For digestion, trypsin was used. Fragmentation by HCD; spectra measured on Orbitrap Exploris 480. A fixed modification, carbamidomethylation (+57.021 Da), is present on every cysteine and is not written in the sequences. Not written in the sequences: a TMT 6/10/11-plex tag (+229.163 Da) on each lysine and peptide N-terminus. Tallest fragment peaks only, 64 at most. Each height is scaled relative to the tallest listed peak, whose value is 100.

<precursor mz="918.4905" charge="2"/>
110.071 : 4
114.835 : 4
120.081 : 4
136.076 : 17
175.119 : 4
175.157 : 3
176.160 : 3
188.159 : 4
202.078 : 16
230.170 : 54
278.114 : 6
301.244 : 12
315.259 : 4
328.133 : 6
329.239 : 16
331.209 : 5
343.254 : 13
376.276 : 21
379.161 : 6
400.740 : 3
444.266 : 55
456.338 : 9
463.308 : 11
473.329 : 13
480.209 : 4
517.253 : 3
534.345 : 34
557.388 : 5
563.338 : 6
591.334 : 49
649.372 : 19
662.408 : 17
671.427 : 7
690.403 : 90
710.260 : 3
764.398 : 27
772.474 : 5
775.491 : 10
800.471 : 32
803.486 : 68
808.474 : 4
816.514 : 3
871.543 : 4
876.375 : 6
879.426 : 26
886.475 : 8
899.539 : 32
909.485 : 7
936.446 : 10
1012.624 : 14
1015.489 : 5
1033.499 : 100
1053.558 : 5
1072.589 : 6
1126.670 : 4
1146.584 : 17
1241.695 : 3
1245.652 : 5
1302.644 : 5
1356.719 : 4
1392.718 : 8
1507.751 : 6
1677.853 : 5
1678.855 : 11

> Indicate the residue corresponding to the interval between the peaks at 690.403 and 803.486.
The gap comes to 113.083. The residue that fits is leucine or isoleucine (L/I), residue mass 113.084.

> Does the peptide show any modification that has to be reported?
Yes; deamidation on N8.

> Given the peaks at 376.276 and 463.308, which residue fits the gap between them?
The two peaks differ by 87.032; this matches serine (S), residue mass 87.032.

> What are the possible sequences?
VDFVIPGN[Deamidated]DDASK, secure, 99%

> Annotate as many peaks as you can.
imm F 120.081; intact tag 230.170; a1 301.244; b1 329.239; y1 376.276; b2 444.266; y2 463.308; y8++ 517.253; y3 534.345; a3 563.338; b3 591.334; y4 649.372; a4 662.408; b4 690.403; y5 764.398; a5 775.491; b5 803.486; y6 879.426; parent-H2O++ 909.485; y7 936.446; y8-H2O 1015.489; y8 1033.499; b8 1072.589; y9 1146.584; y10 1245.652; b10 1302.644; y11 1392.718; y12 1507.751

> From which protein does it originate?
Small ribosomal subunit protein uS2 (rpsB, A0A411DHX8, Chryseobacterium indologenes), residues 196 to 208; number of other genes with the same peptide: 1.

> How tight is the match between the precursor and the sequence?
Theory gives m/z 918.4932; the error is then -2.9 ppm.

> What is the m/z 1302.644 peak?
Identity of m/z 1302.644: b10 - the first 10 residues (VDFVIPGNDD), charge 1+.

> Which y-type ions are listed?
y1, y2, y3, y4, y5, y6, y7, y8, y9, y10, y11 and y12.